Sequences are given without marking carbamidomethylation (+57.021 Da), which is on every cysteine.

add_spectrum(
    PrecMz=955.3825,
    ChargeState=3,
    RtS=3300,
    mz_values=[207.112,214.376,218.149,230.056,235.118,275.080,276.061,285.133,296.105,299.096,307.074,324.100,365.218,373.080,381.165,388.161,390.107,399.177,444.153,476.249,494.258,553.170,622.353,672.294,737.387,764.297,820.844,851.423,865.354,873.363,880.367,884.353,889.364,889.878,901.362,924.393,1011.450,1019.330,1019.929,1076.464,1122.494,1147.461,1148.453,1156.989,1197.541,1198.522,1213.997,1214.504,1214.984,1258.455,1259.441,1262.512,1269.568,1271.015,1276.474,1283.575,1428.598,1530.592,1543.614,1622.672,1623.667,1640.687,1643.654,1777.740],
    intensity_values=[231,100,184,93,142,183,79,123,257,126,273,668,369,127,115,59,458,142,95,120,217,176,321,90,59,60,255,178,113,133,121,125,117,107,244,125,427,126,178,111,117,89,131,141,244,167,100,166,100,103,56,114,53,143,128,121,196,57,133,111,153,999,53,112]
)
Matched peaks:
- y2, 218.149
- y3, 365.218
- y4, 494.258
- y5, 622.353
- y6, 737.387
- y7, 851.423
- y8, 1011.450
- y9, 1197.541
- y11, 1428.598
- y12, 1543.614
- y13, 1640.687
- y13++, 820.844
- y14, 1777.740
- y14++, 889.364
- y16++, 1019.929
- y17++, 1076.464
- y19++, 1213.997
- y20++, 1271.015
- b2, 324.100
- b4, 553.170
- y4-H2O, 476.249
- y13-H2O, 1622.672
- y13-NH3, 1623.667
- y14-H2O++, 880.367
- y18-H2O++, 1147.461
- y20-NH3++, 1262.512
- a2, 296.105
- internal-HP, 235.118
- internal-CN, 275.080
- internal-FH, 285.133
- internal-CIN, 388.161
- internal-CND, 390.107
- internal-NFH, 399.177
- internal-PDCA, 444.153
- y19++ isotope, 1214.504
Proposed peptides:
#1 YCNDCINFHPDCAWCNDKEFAK	very high
Modifications: only the fixed ones
Calculated monoisotopic mass: 2863.1247 Da
Error: +0.3 ppm
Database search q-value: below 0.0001
Source protein: Integrin beta (DPMN_058430, A0A9D4C1R3)
Residues: 30-51
Observed mass: 2863.126 Da
Residues the ladder does not order: Y1-C2, N7-F8, C12-A13, A21-K22

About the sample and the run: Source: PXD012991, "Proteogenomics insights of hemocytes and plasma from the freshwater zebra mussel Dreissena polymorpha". The origin of the sample is Dreissena polymorpha. Digestion protease: trypsin. The experiment used Q Exactive as its mass spectrometer.